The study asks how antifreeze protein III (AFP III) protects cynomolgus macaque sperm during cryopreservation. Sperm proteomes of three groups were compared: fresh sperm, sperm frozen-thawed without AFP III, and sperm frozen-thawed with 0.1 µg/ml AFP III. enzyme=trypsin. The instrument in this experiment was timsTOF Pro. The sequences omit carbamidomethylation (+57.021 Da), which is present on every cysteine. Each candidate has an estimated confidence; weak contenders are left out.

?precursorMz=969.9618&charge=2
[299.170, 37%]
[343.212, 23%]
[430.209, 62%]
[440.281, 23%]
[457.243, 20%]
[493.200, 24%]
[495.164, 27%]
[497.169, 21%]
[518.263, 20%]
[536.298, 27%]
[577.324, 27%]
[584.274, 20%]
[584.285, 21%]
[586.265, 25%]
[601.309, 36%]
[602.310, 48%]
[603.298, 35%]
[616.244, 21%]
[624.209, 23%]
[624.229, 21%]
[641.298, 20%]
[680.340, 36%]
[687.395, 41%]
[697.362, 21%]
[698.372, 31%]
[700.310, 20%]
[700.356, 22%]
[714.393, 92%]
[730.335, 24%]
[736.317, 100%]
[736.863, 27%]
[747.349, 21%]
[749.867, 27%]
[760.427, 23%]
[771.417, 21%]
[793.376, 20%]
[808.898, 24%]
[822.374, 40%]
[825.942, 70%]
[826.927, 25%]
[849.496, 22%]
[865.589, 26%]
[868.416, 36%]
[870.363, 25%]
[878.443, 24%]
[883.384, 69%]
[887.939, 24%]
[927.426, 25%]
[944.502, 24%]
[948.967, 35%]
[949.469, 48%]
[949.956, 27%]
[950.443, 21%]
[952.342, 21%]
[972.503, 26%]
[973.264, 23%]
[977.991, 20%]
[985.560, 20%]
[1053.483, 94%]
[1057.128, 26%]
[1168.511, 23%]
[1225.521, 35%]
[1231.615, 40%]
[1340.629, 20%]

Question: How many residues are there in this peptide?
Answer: 16 amino acid residues.

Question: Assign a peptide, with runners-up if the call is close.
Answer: ANIMK[Carbamyl]LGDGLFLQCCR
Confidence: 90%

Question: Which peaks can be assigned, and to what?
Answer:
736.32  y5
1053.48  y8
714.39  b6
883.38  y6
430.21  b4
602.31  b11++
299.17  b3
601.31  b5
868.42  y14-H2O++
1168.51  y9
584.29  b5-NH3
697.36  b6-NH3
771.42  b7